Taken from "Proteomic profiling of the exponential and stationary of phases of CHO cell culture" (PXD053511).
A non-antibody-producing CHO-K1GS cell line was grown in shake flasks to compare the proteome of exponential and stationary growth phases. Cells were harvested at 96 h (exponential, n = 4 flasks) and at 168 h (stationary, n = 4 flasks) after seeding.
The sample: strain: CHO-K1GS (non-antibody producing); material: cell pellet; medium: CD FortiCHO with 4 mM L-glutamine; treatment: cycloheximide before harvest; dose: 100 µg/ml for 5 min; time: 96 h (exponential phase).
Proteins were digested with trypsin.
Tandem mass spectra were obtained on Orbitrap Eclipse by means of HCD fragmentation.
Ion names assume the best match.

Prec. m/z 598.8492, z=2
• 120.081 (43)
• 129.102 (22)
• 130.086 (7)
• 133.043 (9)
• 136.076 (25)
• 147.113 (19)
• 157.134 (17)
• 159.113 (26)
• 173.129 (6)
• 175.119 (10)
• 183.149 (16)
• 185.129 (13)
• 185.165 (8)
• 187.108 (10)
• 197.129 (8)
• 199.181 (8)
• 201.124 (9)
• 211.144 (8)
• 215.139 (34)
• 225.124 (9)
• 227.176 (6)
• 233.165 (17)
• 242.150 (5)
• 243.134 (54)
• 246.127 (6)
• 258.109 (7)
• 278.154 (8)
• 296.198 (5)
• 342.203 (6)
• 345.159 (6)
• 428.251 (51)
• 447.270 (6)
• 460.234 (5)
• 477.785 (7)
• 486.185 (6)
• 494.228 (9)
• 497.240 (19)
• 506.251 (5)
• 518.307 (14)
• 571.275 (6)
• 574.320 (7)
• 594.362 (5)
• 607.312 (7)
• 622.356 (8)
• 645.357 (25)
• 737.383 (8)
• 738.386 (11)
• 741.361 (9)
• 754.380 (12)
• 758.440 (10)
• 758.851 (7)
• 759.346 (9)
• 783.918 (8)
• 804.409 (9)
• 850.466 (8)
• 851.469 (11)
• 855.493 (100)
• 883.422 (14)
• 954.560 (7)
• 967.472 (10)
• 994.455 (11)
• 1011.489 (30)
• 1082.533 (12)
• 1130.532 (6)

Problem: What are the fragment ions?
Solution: 147.113 = y1 +K | 574.320 = y5 | 645.357 = y6 +A | 758.440 = y7 +I | 855.493 = y8 +P | 428.251 = y8++ | 954.560 = y9 +V | 477.785 = y9++ | 243.134 = b2 +EL | 342.203 = b3 +V | 129.102 = y1-H2O | 130.086 = y1-NH3 | 225.124 = b2-H2O | 215.139 = a2 | 594.362 = internal PIAAQL

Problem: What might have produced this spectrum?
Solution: ELVPIAAQLDK - 99%
Probable co-eluting peptide: SVQEFLTDMK [z=2] - 187.108 = b2 | 278.154 = y2 | 494.228 = y4 | 607.312 = y5 | 754.380 = y6 | 883.422 = y7 | 1011.489 = y8